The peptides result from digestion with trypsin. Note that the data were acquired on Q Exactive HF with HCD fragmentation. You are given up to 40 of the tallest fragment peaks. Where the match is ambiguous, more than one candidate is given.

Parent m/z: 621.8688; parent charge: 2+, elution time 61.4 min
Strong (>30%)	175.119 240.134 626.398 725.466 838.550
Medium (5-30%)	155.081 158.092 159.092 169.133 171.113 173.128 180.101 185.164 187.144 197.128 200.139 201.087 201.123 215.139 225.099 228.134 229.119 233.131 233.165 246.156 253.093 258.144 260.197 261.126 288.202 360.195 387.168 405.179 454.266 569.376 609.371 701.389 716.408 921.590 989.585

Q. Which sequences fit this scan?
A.
* GSIM(+15.99)IVGPLLAR - high, 99%

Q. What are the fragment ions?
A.
ion	m/z
internal GP	155.081
y1-NH3	158.092
internal SI-CO	173.128
y1	175.119
internal SI	201.123
internal IM(+15.99)-CO	233.131
b3-H2O	240.134
y2	246.156
b3	258.144
internal IM(+15.99)	261.126
internal M(+15.99)IV	360.195
b4-H2O	387.168
b4	405.179
b5-CH4SO	454.266
y5	569.376
y6-NH3	609.371
y6	626.398
y7	725.466
y8	838.550
y9-CH4SO	921.590

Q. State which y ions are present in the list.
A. y1, y2, y5, y6, y7 and y8.

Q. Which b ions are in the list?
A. b3 and b4.

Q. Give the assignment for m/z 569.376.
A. The ion y5 gives the peak at m/z 569.376; it corresponds to the last 5 residues (PLLAR), charge 1+.